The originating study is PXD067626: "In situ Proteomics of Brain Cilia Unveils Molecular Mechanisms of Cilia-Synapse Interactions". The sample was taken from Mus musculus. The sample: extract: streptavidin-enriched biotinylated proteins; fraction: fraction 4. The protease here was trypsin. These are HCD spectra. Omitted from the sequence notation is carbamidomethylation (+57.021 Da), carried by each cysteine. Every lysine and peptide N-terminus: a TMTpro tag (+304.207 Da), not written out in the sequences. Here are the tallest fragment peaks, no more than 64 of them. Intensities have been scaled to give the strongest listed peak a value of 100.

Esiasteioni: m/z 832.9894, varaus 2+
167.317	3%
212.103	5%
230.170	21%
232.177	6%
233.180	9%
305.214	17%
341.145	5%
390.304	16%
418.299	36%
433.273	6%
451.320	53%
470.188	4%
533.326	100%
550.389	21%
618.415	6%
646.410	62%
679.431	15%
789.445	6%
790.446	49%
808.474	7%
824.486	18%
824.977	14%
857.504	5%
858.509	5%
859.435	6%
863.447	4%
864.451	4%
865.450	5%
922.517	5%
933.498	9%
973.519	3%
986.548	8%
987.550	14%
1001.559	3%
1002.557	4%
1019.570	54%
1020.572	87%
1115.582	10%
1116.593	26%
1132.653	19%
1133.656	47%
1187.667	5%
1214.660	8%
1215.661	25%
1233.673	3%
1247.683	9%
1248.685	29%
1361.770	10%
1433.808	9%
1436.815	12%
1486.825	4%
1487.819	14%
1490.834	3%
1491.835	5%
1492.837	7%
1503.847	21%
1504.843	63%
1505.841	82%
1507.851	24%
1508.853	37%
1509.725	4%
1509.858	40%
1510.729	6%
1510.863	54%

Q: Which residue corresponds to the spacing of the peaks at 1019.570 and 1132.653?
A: Here the gap is 113.083, a match for leucine or isoleucine (L/I) with its residue mass of 113.084.

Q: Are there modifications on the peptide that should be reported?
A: No.

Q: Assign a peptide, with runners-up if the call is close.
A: IDLPNEEVK (near certain, 99%)

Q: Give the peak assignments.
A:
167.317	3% ?
212.103	5% ?
230.170	21% ?
232.177	6% ?
233.180	9% ?
305.214	17% intact tag
341.145	5% PNE internal
390.304	16% a1
418.299	36% b1
433.273	6% ?
451.320	53% y1
470.188	4% PNEE internal
533.326	100% b2
550.389	21% y2
618.415	6% a3
646.410	62% b3
679.431	15% y3
789.445	6% ?
790.446	49% ?
808.474	7% y4
824.486	18% ?
824.977	14% ?
857.504	5% b5
858.509	5% b5 M+1
859.435	6% ?
863.447	4% ?
864.451	4% ?
865.450	5% ?
922.517	5% y5
933.498	9% ?
973.519	3% ?
986.548	8% b6
987.550	14% ?
1001.559	3% y6-H2O
1002.557	4% y6-H2O M+1
1019.570	54% y6
1020.572	87% ?
1115.582	10% b7
1116.593	26% ?
1132.653	19% y7
1133.656	47% ?
1187.667	5% ?
1214.660	8% b8
1215.661	25% ?
1233.673	3% ?
1247.683	9% y8
1248.685	29% ?
1361.770	10% ?
1433.808	9% ?
1436.815	12% ?
1486.825	4% ?
1487.819	14% ?
1490.834	3% ?
1491.835	5% ?
1492.837	7% ?
1503.847	21% ?
1504.843	63% ?
1505.841	82% ?
1507.851	24% ?
1508.853	37% ?
1509.725	4% ?
1509.858	40% ?
1510.729	6% ?
1510.863	54% ?